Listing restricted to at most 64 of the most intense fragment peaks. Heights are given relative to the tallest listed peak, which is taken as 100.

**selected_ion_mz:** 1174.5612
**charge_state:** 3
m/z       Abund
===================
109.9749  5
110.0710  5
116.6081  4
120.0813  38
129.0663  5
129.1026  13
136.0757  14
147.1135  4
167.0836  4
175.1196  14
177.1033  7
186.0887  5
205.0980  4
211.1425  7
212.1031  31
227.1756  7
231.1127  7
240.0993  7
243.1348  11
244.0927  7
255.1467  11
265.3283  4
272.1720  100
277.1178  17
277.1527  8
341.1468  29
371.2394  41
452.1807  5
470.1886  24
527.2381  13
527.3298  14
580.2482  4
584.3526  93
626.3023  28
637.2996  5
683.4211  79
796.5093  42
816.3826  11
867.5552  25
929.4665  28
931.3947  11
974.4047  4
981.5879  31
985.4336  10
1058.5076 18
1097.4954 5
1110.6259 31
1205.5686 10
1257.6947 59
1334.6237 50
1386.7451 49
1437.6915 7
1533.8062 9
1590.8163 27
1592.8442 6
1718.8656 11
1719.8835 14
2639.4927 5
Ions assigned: y1+ = 175.1196; y2+ = 272.1720; y3+ = 371.2394; y5+ = 527.3298; y6+ = 584.3526; y7+ = 683.4211; y8+ = 796.5093; y9+ = 867.5552; y10+ = 981.5879; y11+ = 1110.6259; y12+ = 1257.6947; y13+ = 1386.7451; y14+ = 1533.8062; y15+ = 1590.8163; y17+ = 1718.8656; b2+ = 186.0887; b5+ = 527.2381; b6+ = 626.3023; b7+ = 816.3826; b8+ = 929.4665; b9+ = 1058.5076; b10+ = 1205.5686; b11+ = 1334.6237; y2-NH3+ = 255.1467; internal GA = 129.0663; internal FG-CO = 177.1033; internal FG = 205.0980; internal PN = 212.1031; internal IE = 243.1348; internal NE = 244.0927; internal EF = 277.1178; internal EPN = 341.1468; internal EPNE = 470.1886; imm(H) = 110.0710; imm(F) = 120.0813; y17+ M+1 = 1719.8835
Peptide candidates:
1) GQFGHVW[Trp->Kynurenin]IEFEPNEEGAGFEFENAIVGGVVPR | 0.90
Mods: oxidation to kynurenine on W7 | Elemental formula: C161H229N41O49 | Mass error: -2.0 ppm | Matched intensity: 87% | Bond coverage: 23 of 31 | Source protein: Elongation factor G (fusA, P80868) | Organism: Bacillus subtilis | Order not shown by the fragments: G1-Q2, F3-H5, P12-E15, G16-A17, G28-V29

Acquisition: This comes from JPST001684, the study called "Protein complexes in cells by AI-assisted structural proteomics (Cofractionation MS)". Sample organism: Bacillus subtilis subsp. subtilis str. 168. Sample conditions: strain: 168. The peptides come from proteins digested with trypsin. Which instrument? Q Exactive.